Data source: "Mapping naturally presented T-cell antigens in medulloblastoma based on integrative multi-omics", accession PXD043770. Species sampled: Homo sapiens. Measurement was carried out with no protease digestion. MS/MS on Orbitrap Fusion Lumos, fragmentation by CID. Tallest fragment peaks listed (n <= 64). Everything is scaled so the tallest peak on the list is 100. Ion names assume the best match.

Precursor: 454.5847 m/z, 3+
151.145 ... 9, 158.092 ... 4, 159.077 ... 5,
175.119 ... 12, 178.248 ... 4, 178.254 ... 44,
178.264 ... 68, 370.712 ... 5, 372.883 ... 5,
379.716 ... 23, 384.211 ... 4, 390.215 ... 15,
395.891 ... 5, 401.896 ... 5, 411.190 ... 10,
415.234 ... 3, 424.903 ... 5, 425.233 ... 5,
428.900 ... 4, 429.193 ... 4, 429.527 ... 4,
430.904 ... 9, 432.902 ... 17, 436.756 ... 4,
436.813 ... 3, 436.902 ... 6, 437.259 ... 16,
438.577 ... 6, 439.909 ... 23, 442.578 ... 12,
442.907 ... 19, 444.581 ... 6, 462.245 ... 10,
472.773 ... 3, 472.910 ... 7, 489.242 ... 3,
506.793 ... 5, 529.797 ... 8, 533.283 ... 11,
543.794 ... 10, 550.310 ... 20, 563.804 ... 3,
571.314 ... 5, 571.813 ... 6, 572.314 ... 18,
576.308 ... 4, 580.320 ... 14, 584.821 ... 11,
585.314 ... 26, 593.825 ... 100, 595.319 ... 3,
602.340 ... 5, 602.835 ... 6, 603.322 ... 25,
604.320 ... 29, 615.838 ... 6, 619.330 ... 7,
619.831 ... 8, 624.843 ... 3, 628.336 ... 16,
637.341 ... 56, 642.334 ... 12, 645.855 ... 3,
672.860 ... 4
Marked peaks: 175.119 is y1 +R, 462.245 is y3 +WT, 533.283 is y4 +A, 604.320 is y5 +A, 437.259 is y7++ +IR, 372.883 is y9+++ +SR, 602.340 is y10++ +S, 401.896 is y10+++, 645.855 is y11++ +S, 430.904 is y11+++, 159.077 is b2 +AS, 489.242 is b5 +SSR, 379.716 is b7++ +IR, 415.234 is b8++ +A, 543.794 is b10++ +AW, 158.092 is y1-NH3, 506.793 is y8-NH3++, 550.310 is y9-NH3++, 593.825 is y10-NH3++, 637.341 is y11-NH3++, 370.712 is b7-H2O++, 585.314 is b11-H2O++
Potential peptides:
1) ASSSRIRAAWTR [99%]
Formula: C57H96N22O17 | Bonds covered: 9 of 11 | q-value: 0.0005 | From protein: Nidogen-1 (NID1, P14543) | Location: 3-14 | Organism: Homo sapiens | Order taken from the database: S4-R5, I6-R7